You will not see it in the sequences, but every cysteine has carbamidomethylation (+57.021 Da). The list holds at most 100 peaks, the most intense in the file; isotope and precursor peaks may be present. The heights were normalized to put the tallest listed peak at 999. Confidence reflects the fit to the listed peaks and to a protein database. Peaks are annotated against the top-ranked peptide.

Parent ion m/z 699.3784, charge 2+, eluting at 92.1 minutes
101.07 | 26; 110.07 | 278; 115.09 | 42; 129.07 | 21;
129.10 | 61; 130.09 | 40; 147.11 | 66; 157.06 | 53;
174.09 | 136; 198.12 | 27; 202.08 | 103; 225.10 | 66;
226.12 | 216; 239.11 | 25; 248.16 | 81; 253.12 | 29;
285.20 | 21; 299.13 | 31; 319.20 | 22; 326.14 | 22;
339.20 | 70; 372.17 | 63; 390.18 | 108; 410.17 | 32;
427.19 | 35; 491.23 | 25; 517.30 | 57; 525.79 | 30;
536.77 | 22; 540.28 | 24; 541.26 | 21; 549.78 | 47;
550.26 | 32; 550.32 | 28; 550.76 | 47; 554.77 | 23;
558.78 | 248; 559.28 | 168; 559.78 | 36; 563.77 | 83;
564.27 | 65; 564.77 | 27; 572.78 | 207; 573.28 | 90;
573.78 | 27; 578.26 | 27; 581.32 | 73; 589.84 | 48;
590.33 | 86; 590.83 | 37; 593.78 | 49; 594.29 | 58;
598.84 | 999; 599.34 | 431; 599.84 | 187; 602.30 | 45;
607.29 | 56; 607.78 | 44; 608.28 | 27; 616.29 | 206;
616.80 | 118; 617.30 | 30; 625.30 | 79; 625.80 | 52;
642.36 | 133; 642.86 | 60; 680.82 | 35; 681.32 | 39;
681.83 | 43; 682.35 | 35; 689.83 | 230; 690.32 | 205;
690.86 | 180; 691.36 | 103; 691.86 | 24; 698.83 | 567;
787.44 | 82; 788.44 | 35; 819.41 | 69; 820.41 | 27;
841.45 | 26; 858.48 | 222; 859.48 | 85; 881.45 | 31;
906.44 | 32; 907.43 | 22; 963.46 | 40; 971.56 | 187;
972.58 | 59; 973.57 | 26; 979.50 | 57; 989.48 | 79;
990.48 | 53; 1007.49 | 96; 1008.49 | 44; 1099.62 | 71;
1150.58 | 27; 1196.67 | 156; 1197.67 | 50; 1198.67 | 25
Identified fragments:
y(1) 147.11
y(2) 248.16
y(3) 319.20
y(5) 517.30
y(7) 787.44
y(8) 858.48
y(9) 971.56
y(10) 1099.62
y(11) 1196.67
y(11)(2+) 598.84
y(12)(2+) 642.36
b(2) 202.08
b(3) 299.13
b(4) 427.19
b(5) 540.28
b(8) 881.45
y(1)-18 129.10
y(1)-17 130.09
y(8)-17 841.45
y(11)-18(2+) 589.84
y(11)-17(2+) 590.33
b(4)-17 410.17
b(6)-17 594.29
a(2) 174.09
precursor-17(2+) 690.86
int. PQ-28 198.12
int. PQ 226.12
int. PQL 339.20
imm Q 101.07
y(11)-17(2+) iso1 590.83
y(11)(2+) iso1 599.34
y(11)(2+) iso2 599.84
y(12)(2+) iso1 642.86
precursor-17(2+) iso1 691.36
y(7) iso1 788.44
y(8) iso1 859.48
y(11) iso1 1197.67
y(11) iso2 1198.67
What it could be:
* NSPQLANRPTATK (confidence 99%)
Modified residues: none
Molecular formula: C58H100N20O20
Calculated mass: 1396.7423 Da
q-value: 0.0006
Order not shown by the fragments: N7-R8, P9-T10

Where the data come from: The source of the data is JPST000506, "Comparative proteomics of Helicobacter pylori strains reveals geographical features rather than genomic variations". Sample conditions: organism: Helicobacter pylori. The proteins underwent trypsin digestion.